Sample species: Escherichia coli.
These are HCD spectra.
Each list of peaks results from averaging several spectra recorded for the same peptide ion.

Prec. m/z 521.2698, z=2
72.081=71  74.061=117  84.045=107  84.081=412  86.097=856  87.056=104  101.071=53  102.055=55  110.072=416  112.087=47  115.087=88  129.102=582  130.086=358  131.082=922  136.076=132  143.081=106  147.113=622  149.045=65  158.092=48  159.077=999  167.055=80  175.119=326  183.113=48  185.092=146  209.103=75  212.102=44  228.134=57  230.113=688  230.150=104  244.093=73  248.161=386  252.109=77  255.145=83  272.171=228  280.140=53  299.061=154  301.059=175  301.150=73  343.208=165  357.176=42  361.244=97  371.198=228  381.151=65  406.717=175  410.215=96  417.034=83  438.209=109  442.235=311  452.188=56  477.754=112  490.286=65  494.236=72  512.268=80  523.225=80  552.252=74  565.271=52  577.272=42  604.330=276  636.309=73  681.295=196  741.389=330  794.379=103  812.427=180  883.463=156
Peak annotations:
- 74.061: immonium T
- 84.045: immonium E-H2O
- 84.081: immonium K-NH3
- 86.097: immonium L/I
- 87.056: immonium N
- 102.055: immonium E
- 110.072: immonium H
- 115.087: internal AA-CO
- 129.102: y1-H2O
- 130.086: y1-NH3
- 131.082: a2
- 143.081: internal AA
- 147.113: y1
- 159.077: b2
- 209.103: internal AH
- 212.102: b3-H2O
- 230.113: b3
- 230.150: y2-H2O
- 244.093: internal NE
- 248.161: y2
- 252.109: internal HN
- 280.140: internal AAH
- 301.150: b4
- 357.176: internal NEL
- 361.244: y3
- 371.198: y6^2
- 381.151: internal HNE
- 406.717: y7^2
- 410.215: a5
- 438.209: b5
- 442.235: y8^2
- 452.188: internal AHNE
- 477.754: y9^2
- 490.286: y4
- 494.236: internal HNEL
- 512.268: prec-H2O^2
- 552.252: b6
- 604.330: y5
- 681.295: b7
- 741.389: y6
- 794.379: b8
- 812.427: y7
- 883.463: y8
Proposed peptides:
  SAAAHNELTK [99%]
Calculated mass: 1040.5251 Da
Source protein: Type II NADH:quinone oxidoreductase (ndh, P00393)
Location: 229-238
Protein's organism: Escherichia coli